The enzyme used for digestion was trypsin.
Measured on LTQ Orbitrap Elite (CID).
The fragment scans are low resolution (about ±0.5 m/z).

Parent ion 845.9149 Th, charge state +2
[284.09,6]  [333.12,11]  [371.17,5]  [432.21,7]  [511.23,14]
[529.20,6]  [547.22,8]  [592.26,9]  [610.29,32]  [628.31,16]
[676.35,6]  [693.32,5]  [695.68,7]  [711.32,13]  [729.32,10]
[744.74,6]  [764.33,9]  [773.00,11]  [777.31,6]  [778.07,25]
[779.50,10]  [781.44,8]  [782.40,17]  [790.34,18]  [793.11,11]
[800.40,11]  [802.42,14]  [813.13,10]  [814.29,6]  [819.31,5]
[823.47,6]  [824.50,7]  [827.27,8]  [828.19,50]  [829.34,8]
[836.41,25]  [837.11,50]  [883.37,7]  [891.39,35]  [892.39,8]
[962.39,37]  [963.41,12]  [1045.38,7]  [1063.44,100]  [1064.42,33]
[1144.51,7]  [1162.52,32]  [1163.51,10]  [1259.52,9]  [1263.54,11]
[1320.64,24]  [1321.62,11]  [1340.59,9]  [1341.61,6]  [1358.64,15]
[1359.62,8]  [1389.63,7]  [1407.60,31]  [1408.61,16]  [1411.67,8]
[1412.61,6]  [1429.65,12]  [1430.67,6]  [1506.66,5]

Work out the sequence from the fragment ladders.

The uncharged mass of the precursor at m/z 845.9149 (2+) is 1689.815 Da.

Reading from the C-terminal end, the y series starts at water plus a proton (19.018):
y(n) 333.12: +314.10 = a gap that may be K/Q + W (this step gives no order)
y(n) 432.21: +99.09 = V
y(n) 547.22: +115.01 = D
y(n) 676.35: +129.13 = E
y(n) 790.34: +113.99 = N
y(n) 891.39: +101.05 = T
y(n) 962.39: +71.00 = A
y(n) 1063.44: +101.05 = T
y(n) 1162.52: +99.08 = V
y(n) 1263.54: +101.02 = T
y(n) 1320.64: +57.10 = G
y(n) 1407.60: +86.96 = S
y(n) 1506.66: +99.06 = V
Intact peptide (MH+) less the final y ion: 184.16 = a gap that may be A + L/I, or P + S (this step gives no order)

b series, N-terminal end first, starting from the mass of a proton (1.007):
b(n) 284.09: +283.08 = a gap that may be P + W (this step gives no order)
b(n) 371.17: +87.08 = S
b(n) 628.31: +257.14 = a gap that may be A + W, or E + K/Q, or R + T (this step gives no order)
b(n) 729.32: +101.01 = T
b(n) 800.40: +71.08 = A
b(n) 1259.52: +459.12 = unidentified residues
b(n) 1358.64: +99.12 = V
b(n) 1429.65: +71.01 = A
Gap between the last b ion and the whole peptide (MH+, less water): 243.16 = a gap that may be D + K/Q, or E + N, or G + W, or R + S (this step gives no order)

Together the steps give <184.16>VSGTVTATNEDVA<243.16>, with each open stretch written as its mass.

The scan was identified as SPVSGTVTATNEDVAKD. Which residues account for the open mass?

SP accounts for the 184.16 gap (calc. 184.085).
KD accounts for the 243.16 gap (calc. 243.122).
Peptide mass: 1689.806 Da (calculated).

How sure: 99%
Peaks accounted for: {"284.09": "b3", "333.12": "y3", "371.17": "b4", "432.21": "y4", "511.23": "b6-H2O", "547.22": "y5", "610.29": "b7-H2O", "628.31": "b7", "676.35": "y6", "711.32": "b8-H2O", "729.32": "b8", "779.50": "b16²⁺", "782.40": "b9-H2O", "790.34": "y7", "800.40": "b9", "802.42": "y16²⁺", "837.11": "precursor-H2O²⁺", "883.37": "b10-H2O", "891.39": "y8", "892.39": "y8 M+1", "962.39": "y9", "963.41": "y9 M+1", "1045.38": "y10-H2O", "1063.44": "y10", "1064.42": "y10 M+1", "1162.52": "y11", "1163.51": "y11 M+1", "1259.52": "b13", "1263.54": "y12", "1320.64": "y13", "1321.62": "y13 M+1", "1340.59": "b14-H2O", "1358.64": "b14", "1359.62": "b14 M+1", "1389.63": "y14-H2O", "1407.60": "y14", "1408.61": "y14 M+1", "1411.67": "b15-H2O", "1429.65": "b15", "1430.67": "b15 M+1", "1506.66": "y15"}